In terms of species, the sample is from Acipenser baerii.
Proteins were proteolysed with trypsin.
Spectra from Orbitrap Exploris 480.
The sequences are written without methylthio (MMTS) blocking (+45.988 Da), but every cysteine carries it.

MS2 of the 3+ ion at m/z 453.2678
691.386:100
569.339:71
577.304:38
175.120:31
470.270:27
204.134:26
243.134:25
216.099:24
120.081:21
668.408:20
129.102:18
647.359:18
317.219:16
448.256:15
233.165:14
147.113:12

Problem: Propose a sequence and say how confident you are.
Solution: KGNLGVVLEMLGK (0.99)

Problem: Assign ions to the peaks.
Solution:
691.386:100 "?"
569.339:71 "b6"
577.304:38 "y5"
175.120:31 "?"
470.270:27 "b5"
204.134:26 "y2"
243.134:25 "internal-LE"
216.099:24 "?"
120.081:21 "?"
668.408:20 "b7"
129.102:18 "y1-H2O"
647.359:18 "?"
317.219:16 "y3"
448.256:15 "y4"
233.165:14 "?"
147.113:12 "y1"

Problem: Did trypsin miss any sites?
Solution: Yes; the enzyme missed 1, after K1.